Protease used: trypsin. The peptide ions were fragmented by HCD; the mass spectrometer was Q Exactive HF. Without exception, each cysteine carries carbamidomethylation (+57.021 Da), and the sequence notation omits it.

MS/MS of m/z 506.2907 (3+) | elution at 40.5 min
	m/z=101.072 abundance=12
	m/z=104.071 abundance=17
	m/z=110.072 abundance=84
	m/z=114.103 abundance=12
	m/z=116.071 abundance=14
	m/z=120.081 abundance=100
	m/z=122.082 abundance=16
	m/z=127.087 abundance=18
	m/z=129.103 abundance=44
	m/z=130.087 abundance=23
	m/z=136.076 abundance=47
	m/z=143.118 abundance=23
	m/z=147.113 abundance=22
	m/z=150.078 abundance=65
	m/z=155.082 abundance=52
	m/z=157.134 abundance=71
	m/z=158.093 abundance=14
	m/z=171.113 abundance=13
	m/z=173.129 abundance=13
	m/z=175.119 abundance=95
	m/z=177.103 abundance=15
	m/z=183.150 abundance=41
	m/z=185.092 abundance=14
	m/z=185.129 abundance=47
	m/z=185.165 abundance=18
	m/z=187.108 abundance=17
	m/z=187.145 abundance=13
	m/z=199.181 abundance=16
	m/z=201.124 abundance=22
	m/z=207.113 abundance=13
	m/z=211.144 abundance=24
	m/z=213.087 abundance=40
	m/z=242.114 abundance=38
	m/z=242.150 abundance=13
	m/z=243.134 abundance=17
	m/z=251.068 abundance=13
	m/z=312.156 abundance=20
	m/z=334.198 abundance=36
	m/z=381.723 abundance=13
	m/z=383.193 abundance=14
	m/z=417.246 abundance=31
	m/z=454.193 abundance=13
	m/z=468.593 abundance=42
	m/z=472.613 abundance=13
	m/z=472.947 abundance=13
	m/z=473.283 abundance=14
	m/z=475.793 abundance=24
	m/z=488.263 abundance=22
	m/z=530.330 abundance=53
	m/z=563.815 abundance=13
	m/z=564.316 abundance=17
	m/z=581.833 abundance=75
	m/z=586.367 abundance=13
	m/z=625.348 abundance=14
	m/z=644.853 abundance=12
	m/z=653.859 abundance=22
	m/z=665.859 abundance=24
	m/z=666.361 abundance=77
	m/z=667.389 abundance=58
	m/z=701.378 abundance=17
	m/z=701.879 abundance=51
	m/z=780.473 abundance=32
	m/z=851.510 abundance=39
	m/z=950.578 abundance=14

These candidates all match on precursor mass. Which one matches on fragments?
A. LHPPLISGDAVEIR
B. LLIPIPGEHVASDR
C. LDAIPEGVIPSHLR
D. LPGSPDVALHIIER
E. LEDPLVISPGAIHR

D. Matched b and y ions stand at 2 for A, 1 for B, 1 for C, 13 for D and 2 for E.

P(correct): 0.99
Annotation: 110.072 [imm H] | 158.093 [y1-NH3] | 175.119 [y1] | 183.150 [a2] | 211.144 [b2] | 242.114 [int. PGS] | 312.156 [int. PDV] | 334.198 [y5++] | 383.193 [int. PDVA] | 417.246 [y3] | 454.193 [int. PGSPD] | 468.593 [y13+++] | 475.793 [y8++] | 530.330 [y4] | 581.833 [y10++] | 625.348 [y11++] | 644.853 [y12-H2O++] | 653.859 [y12++] | 667.389 [y5] | 780.473 [y6] | 851.510 [y7] | 950.578 [y8]